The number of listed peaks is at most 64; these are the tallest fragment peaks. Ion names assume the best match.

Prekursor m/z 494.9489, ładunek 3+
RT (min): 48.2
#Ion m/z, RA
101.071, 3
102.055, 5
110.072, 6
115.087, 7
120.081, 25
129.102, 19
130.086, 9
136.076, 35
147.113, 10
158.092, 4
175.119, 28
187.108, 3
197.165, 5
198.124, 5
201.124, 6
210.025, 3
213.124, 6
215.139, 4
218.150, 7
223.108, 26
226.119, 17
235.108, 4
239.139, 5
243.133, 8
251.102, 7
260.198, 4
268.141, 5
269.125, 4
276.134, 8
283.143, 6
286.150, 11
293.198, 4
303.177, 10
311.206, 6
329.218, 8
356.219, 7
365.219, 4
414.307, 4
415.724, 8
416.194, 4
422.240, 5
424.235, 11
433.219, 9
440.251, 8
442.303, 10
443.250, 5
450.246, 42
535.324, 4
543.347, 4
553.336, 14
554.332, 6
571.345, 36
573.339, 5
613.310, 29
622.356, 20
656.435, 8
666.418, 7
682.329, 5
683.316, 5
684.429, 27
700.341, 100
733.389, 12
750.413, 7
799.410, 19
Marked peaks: 175.119: y1; 303.177: y2; 450.246: y3; 613.310: y4; 700.341: y5; 799.410: y6; 329.218: b3; 442.303: b4; 571.345: b5; 684.429: b6; 158.092: y1-NH3; 286.150: y2-NH3; 433.219: y3-NH3; 682.329: y5-H2O; 683.316: y5-NH3; 198.124: b2-H2O; 311.206: b3-H2O; 553.336: b5-H2O; 666.418: b6-H2O; 414.307: a4; 543.347: a5; 656.435: a6; 187.108: VS internal; 201.124: SI internal; 215.139: IE-CO internal; 223.108: SY-CO internal; 243.133: IE internal; 251.102: SY internal; 276.134: FQ internal; 356.219: IIE internal; 443.250: SIIE internal; 101.071: imm Q; 102.055: imm E; 120.081: imm F; 136.076: imm Y
Likeliest peptide: KSIIEIVSYFQR
Confidence: almost certain, 99%
Elemental formula: C69H111N17O19
Matched intensity: 71%
Backbone bonds with an ion: 9 of 11
Protein's organism: Homo sapiens
Residues whose order the peaks leave open: K1-I3

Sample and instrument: Species of origin: Homo sapiens. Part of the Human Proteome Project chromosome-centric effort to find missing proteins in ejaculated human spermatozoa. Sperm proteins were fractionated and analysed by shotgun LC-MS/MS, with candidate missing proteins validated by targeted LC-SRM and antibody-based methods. The sample: material: ejaculated spermatozoa. Digestion of the proteins employed trypsin. The fragments were produced by HCD.